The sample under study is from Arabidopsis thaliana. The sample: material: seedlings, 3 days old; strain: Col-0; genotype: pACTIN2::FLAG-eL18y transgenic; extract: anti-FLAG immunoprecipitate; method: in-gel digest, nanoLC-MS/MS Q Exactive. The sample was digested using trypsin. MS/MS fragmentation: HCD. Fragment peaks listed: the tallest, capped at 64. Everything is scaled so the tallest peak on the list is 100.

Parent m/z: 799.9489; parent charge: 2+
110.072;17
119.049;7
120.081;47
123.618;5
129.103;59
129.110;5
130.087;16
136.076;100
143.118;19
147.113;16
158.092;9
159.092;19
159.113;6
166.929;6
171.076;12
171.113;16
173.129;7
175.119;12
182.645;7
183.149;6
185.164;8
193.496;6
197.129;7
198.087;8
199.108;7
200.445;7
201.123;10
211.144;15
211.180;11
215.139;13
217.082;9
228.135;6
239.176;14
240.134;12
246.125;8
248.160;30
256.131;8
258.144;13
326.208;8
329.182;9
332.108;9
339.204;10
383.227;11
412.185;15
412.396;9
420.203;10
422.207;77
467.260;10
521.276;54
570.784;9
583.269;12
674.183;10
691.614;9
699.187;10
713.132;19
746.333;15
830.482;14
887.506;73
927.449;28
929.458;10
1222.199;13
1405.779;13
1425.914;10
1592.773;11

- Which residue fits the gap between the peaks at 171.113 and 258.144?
  With a residue mass of 87.032, serine (S) matches the gap of 87.031.

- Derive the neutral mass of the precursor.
  The expression (m/z − 1.00728) × 2 evaluates to 1597.883 Da.

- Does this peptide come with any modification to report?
  Yes, propionamide on C14.

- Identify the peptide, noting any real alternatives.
  VASGLGNLGPLVVC(+71.04)TK
Estimated confidence: 0.90

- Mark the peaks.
  m/z 129.10: y1-H2O
m/z 130.09: y1-NH3
m/z 143.12: a2
m/z 147.11: y1
m/z 171.11: b2
m/z 228.14: internal GLG
m/z 240.13: b3-H2O
m/z 248.16: y2
m/z 258.14: b3
m/z 329.18: internal ASGL
m/z 422.21: y3
m/z 467.26: b6-H2O
m/z 521.28: y4
m/z 830.48: y7
m/z 887.51: y8

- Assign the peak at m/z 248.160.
  Peak at m/z 248.160, assigned y2: the last 2 residues (TK), charge 1+.

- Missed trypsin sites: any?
  It has none.

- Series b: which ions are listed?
  b2 and b3.

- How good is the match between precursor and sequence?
  We calculate m/z 799.9504, so the error is -1.8 ppm.